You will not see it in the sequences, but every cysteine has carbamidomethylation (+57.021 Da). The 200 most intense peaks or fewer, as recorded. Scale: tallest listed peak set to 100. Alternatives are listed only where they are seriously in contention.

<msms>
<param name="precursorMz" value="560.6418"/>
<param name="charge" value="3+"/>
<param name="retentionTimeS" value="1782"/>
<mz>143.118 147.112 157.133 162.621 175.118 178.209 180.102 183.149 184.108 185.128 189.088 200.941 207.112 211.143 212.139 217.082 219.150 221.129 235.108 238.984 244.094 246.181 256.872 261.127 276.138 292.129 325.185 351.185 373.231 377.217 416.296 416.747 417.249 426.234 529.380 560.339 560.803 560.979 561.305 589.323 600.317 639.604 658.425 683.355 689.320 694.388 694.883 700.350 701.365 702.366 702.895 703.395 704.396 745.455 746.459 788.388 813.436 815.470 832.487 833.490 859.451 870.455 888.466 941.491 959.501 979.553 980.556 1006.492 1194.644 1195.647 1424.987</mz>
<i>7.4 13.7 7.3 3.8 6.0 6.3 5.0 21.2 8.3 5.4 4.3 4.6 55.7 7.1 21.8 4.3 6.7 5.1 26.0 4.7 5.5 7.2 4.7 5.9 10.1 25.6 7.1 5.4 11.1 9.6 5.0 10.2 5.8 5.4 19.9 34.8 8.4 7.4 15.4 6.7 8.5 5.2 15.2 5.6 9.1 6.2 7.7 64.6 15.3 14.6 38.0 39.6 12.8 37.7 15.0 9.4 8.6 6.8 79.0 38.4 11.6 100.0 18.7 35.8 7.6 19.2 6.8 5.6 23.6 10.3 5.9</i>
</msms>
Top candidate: M(ox)KPINTFSSELLRK
Conf.: near certain
Share of listed intensity explained: 42%
Backbone bonds with an ion: 10 of 13
Precursor neutral mass: 1678.904 Da
Peak identities: 147.112: y1 | 212.139: b2-64 | 276.138: b2 | 325.185: internal PIN | 351.185: b6^2 | 373.231: y6^2 | 416.296: y3 | 416.747: y7^2 | 417.249: y7^2 iso1 | 426.234: internal PINT | 529.380: y4 | 600.317: b5 | 658.425: y5 | 683.355: b6-18 | 694.388: y12-17^2 | 701.365: b6 | 702.895: y12^2 | 703.395: y12^2 iso1 | 745.455: y6 | 746.459: y6 iso1 | 832.487: y7 | 833.490: y7 iso1 | 979.553: y8 | 980.556: y8 iso1 | 1194.644: y10 | 1195.647: y10 iso1

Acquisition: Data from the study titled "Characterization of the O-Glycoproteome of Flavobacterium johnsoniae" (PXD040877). The sample was taken from Flavobacterium johnsoniae UW101. Sample details: strain: UW101; extract: SDS-PAGE gel bands, trypsin digest. Digested with trypsin. Spectra from Orbitrap Fusion Lumos.